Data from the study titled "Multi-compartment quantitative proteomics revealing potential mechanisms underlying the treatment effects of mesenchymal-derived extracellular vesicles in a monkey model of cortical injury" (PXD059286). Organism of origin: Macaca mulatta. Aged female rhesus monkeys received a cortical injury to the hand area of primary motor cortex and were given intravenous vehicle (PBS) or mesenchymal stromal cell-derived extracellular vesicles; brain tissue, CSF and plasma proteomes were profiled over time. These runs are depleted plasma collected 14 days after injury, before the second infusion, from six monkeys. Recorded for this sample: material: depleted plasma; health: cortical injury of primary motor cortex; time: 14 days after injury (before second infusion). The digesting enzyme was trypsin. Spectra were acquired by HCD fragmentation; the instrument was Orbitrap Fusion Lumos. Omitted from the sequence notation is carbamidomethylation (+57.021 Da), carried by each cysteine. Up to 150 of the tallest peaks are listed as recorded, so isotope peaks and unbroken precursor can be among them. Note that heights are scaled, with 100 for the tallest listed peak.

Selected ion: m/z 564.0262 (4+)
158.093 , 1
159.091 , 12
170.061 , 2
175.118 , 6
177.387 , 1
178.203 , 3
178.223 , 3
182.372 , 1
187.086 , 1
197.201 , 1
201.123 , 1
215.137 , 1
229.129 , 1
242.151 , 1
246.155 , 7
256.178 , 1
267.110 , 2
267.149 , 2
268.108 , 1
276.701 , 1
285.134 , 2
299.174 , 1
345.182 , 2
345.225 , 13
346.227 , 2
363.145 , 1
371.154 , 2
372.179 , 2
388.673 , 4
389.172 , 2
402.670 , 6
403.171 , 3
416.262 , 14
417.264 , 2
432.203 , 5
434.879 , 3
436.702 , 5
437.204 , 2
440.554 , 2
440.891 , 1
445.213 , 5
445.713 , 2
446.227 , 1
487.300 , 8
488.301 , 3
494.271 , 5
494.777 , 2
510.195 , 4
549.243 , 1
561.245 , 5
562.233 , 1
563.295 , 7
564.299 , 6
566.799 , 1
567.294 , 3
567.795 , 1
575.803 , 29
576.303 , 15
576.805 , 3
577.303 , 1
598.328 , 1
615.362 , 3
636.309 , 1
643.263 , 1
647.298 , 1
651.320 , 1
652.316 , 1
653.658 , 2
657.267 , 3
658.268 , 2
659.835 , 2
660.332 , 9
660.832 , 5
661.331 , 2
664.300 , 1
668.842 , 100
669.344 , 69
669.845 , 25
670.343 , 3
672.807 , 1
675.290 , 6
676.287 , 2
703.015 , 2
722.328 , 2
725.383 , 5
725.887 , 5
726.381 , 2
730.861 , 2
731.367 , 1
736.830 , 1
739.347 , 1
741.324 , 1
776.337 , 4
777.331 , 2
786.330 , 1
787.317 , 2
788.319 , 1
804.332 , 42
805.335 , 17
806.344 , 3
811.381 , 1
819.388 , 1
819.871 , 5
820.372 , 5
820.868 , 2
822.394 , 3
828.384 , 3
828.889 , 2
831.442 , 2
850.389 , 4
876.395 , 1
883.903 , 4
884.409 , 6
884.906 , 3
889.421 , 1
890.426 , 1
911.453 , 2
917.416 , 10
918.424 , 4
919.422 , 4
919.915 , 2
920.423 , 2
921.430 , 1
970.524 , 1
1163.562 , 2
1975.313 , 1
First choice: FFHENEIWYRSEQAAVAR [very strong]
Mass error: -0.3 ppm; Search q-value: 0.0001; Residues whose order the peaks leave open: R10-E12
Identified fragments:
ion	m/z
y1-NH3	158.09
Imm-W	159.09
y1	175.12
y2-NH3	229.13
int AAV	242.15
y2	246.16
int HE	267.11
a2	267.15
int FH	285.13
y3	345.23
y3 M+1	346.23
b6^2+	402.67
b6^2+ M+1	403.17
y4	416.26
y4 M+1	417.26
b3	432.20
y11^3+	446.23
y5	487.30
y5 M+1	488.30
y9^2+	494.27
y9^2+ M+1	494.78
int HENE	510.20
b4	561.25
y10-H2O^2+	566.80
y10-NH3^2+	567.29
y10-NH3^2+ M+1	567.80
y10^2+	575.80
y10^2+ M+1	576.30
y10^2+ M+2	576.81
y10^2+ M+3	577.30
y6-NH3	598.33
y6	615.36
a5	647.30
y16^3+	653.66
y11-H2O^2+	659.84
y11-NH3^2+	660.33
y11-NH3^2+ M+1	660.83
y11-NH3^2+ M+2	661.33
y11^2+	668.84
y11^2+ M+1	669.34
y11^2+ M+2	669.85
y11^2+ M+3	670.34
b5	675.29
b5 M+1	676.29
y12^2+	725.38
y12^2+ M+1	725.89
a6	776.34
b6	804.33
b6 M+1	805.34
b6 M+2	806.34
b12^2+	819.87
b12^2+ M+1	820.37
b12^2+ M+2	820.87
b13^2+	883.90
b13^2+ M+1	884.41
b13^2+ M+2	884.91
a7	889.42
a7 M+1	890.43
y15^2+	911.45
b7	917.42
b7 M+1	918.42
b7 M+2	919.42
b7 M+3	920.42